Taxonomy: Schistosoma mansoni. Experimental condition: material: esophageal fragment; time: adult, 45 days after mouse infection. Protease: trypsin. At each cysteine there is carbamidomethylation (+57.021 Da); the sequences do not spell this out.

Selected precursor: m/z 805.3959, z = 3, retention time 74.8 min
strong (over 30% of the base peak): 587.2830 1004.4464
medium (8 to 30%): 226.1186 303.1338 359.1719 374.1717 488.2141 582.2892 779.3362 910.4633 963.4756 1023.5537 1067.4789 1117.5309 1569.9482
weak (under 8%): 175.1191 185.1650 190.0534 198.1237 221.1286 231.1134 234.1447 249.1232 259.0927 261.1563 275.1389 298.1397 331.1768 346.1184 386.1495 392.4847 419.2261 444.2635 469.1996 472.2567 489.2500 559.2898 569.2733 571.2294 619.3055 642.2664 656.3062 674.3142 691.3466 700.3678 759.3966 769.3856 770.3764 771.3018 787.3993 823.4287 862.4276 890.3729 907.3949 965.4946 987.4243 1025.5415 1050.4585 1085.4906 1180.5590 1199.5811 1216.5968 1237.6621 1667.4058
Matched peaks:
234.1447  y2 +SK
619.3055  y6
779.3362  y7 +C
907.3949  y8 +Q
1004.4464  y9 +P
1117.5309  y10 +L
1216.5968  y11 +V
249.1232  b2 +FT
656.3062  b5 +YPF
1085.4906  b9
890.3729  y8-NH3
987.4243  y9-NH3
1199.5811  y11-NH3
231.1134  b2-H2O
1067.4789  b9-H2O
1180.5590  b10-H2O
221.1286  a2
198.1237  internal-PQ-CO
226.1186  internal-PQ
346.1184  internal-CNA
359.1719  internal-PFN
386.1495  internal-PQC
472.2567  internal-PFNI
571.2294  internal-PQCNA
587.2830  internal-PFNID
642.2664  internal-PQCNAA
674.3142  internal-PFNIDS
Candidates: {"FTYPFNIDSIVLPQCNAAESK": "very strong, 99%"}
Chemical formula: C109H164N26O34S; Monoisotopic mass: 2413.1624 Da; Backbone bonds with an ion: 10 of 20; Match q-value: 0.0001; Protein: Putative synaptophysin/synaptoporin (G4VJM9); Location: 60-80; Organism: Schistosoma mansoni; Measured neutral mass: 2413.166 Da; Stretches of unproven order: F1-T2, Y3-F5, N6-S9, N16-E19, S20-K21